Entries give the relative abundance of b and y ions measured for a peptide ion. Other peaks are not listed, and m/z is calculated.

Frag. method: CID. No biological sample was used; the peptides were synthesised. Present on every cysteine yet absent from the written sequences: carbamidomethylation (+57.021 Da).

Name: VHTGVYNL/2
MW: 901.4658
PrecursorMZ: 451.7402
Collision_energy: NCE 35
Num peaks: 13
132.102 10 y1
237.135 14 b2
246.145 33 y2
329.171 3 b6++
338.182 5 b3
386.193 54 b7++
395.204 11 b4
409.208 43 y3
494.272 51 b5
565.298 1 y5
657.336 55 b6
666.346 15 y6
771.378 100 b7

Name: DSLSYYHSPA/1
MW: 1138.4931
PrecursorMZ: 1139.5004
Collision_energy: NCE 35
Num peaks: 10
411.199 3 y4
574.262 2 y5
729.309 2 b6
737.325 1 y6
824.357 2 y7
866.368 24 b7
937.441 1 y8
953.400 100 b8
1024.473 8 y9
1050.453 3 b9

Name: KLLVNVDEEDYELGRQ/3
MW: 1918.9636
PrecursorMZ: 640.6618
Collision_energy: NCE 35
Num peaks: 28
303.178 4 y2
355.270 1 b3
360.199 43 y3
383.198 4 y6++
440.712 1 y7++
454.339 5 b4
456.263 2 b8++
473.283 32 y4
520.785 3 b9++
568.382 1 b5
569.754 1 y9++
578.298 9 b10++
602.326 18 y5
627.268 2 y10++
659.830 10 b11++
667.450 4 b6
724.351 45 b12++
733.823 2 y12++
765.389 5 y6
780.893 52 b13++
782.477 18 b7
783.358 3 y13++
809.404 9 b14++
880.416 4 y7
887.455 100 b15++
911.520 2 b8
1040.562 2 b9
1155.589 5 b10

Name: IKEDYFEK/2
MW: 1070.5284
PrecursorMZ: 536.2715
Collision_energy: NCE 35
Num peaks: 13
242.186 11 b2
276.155 1 y2
371.229 5 b3
423.224 3 y3
479.729 29 y7++
486.256 8 b4
586.287 14 y4
649.319 2 b5
701.314 12 y5
796.388 2 b6
830.357 100 y6
925.430 8 b7
958.452 5 y7

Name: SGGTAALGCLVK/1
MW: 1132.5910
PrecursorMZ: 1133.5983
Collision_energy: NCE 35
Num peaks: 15
359.265 3 y3
445.204 8 b6
519.296 23 y4
558.288 18 b7
576.317 100 y5
615.310 9 b8
689.401 72 y6
760.439 64 y7
775.340 22 b9
831.476 31 y8
888.424 45 b10
932.523 20 y9
987.493 62 b11
989.545 46 y10
1046.566 3 y11

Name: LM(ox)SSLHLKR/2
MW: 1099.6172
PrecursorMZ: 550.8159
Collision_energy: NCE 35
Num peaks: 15
175.119 21 y1
261.127 14 b2
303.214 14 y2
348.159 14 b3
416.298 29 y3
420.756 29 y7++
435.191 7 b4
463.760 7 b8++
494.274 57 y8++
666.441 14 y5
685.334 14 b6
753.473 29 y6
798.418 21 b7
840.505 100 y7
926.513 36 b8

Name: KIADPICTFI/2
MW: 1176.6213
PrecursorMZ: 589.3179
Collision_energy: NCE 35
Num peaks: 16
242.186 3 b2
279.170 10 y2
313.223 6 b3
380.218 4 y3
428.250 20 b4
450.236 5 b8++
523.771 100 b9++
525.303 2 b5
540.249 16 y4
638.387 14 b6
750.385 19 y6
798.418 10 b7
865.412 11 y7
899.466 17 b8
936.450 2 y8
1046.534 10 b9

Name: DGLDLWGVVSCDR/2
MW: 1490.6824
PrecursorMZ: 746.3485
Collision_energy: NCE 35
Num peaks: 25
286.140 3 b3
290.146 2 y2
396.687 1 y7++
401.167 8 b4
450.177 20 y3
489.727 1 y8++
514.251 21 b5
537.209 74 y4
546.269 1 y9++
603.782 3 y10++
636.277 61 y5
660.324 4 y11++
688.835 5 y12++
700.330 56 b6
735.345 13 y6
757.352 4 b7
792.367 100 y7
856.420 39 b8
955.488 48 b9
978.446 67 y8
1042.520 15 b10
1091.530 10 y9
1202.551 4 b11
1206.557 9 y10
1317.578 4 b12

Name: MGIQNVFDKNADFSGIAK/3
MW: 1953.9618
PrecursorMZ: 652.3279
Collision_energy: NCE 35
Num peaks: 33
189.069 2 b2
218.150 3 y2
302.153 9 b3
388.255 4 y4
430.212 7 b4
461.735 2 y9++
475.287 13 y5
517.260 6 b9++
525.783 15 y10++
544.255 9 b5
574.282 14 b10++
583.296 8 y11++
609.800 28 b11++
622.356 38 y6
643.323 24 b6
656.830 3 y12++
667.314 17 b12++
706.364 16 y13++
737.383 66 y7
740.848 3 b13++
763.386 50 y14++
784.364 2 b14++
790.392 7 b7
808.420 28 y8
812.875 7 b15++
827.415 67 y15++
869.417 4 b16++
883.957 23 y16++
905.419 20 b8
912.468 100 y17++
922.463 12 y9
1033.514 8 b9
1050.558 2 y10

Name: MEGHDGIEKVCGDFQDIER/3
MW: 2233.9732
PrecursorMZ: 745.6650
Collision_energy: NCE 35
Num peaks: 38
261.090 6 b2
304.162 8 y2
318.112 3 b3
404.203 3 y6++
417.246 40 y3
455.171 14 b4
490.228 3 y8++
499.224 13 b9++
532.273 21 y4
548.758 21 b10++
570.198 42 b5
619.777 15 y10++
627.219 5 b6
628.774 15 b11++
657.284 6 b12++
660.331 49 y5
683.825 12 y11++
714.798 26 b13++
740.303 18 b7
788.332 9 b14++
804.888 4 y13++
807.400 47 y6
833.399 87 y14++
852.361 13 b15++
869.346 27 b8
890.912 100 y15++
909.875 36 b16++
922.427 13 y7
959.442 14 y16++
966.417 3 b17++
979.448 62 y8
997.441 19 b9
1030.938 10 b18++
1052.474 13 y18++
1096.509 4 b10
1139.479 55 y9
1238.547 10 y10
1366.642 3 y11

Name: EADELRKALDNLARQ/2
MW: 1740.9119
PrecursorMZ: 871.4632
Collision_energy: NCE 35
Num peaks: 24
303.178 1 y2
374.215 2 y3
487.299 2 y4
558.241 1 b5
571.296 1 b10++
592.847 2 y10++
601.342 100 y5
649.389 49 y11++
714.342 92 b6
716.369 8 y6
720.378 3 b13++
771.423 8 y13++
798.429 42 b14++
806.942 61 y14++
829.453 6 y7
842.437 5 b7
900.490 11 y8
913.474 2 b8
1026.558 6 b9
1028.585 21 y9
1141.585 87 b10
1255.628 2 b11
1368.712 2 b12
1439.749 2 b13

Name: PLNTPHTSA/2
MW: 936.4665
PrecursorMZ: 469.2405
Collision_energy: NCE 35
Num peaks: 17
177.087 5 y2
211.144 44 b2
278.135 10 y3
325.187 23 b3
330.677 18 b6++
381.201 56 b7++
415.194 36 y4
420.714 3 y8++
424.717 59 b8++
426.235 26 b4
512.246 38 y5
523.287 5 b5
613.294 18 y6
660.346 31 b6
727.337 100 y7
761.394 5 b7
840.421 10 y8

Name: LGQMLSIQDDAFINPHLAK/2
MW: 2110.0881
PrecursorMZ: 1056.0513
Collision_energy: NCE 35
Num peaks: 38
331.234 6 y3
430.212 5 b4
468.293 11 y4
543.296 12 b5
565.346 55 y5
630.328 7 b6
679.389 61 y6
684.849 1 y12++
741.391 5 y13++
743.412 8 b7
784.907 3 y14++
792.473 30 y7
841.449 6 y15++
871.471 13 b8
890.938 5 b16++
906.969 11 y16++
939.541 45 y8
947.480 7 b17++
970.999 8 y17++
982.999 17 b18++
986.498 18 b9
999.509 6 y18++
1010.578 45 y9
1101.525 17 b10
1125.605 41 y10
1172.562 11 b11
1240.632 70 y11
1319.630 14 b12
1368.691 100 y12
1432.714 27 b13
1481.775 48 y13
1546.757 35 b14
1568.807 100 y14
1681.891 16 y15
1780.869 12 b16
1812.931 3 y16
1893.953 10 b17
1964.990 2 b18

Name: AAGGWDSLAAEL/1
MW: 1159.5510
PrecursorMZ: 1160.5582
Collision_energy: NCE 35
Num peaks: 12
443.204 2 b5
558.231 6 b6
603.335 3 y6
645.263 3 b7
718.362 3 y7
758.347 19 b8
829.384 32 b9
900.421 41 b10
904.441 2 y8
1018.484 4 y10
1029.464 100 b11
1089.521 2 y11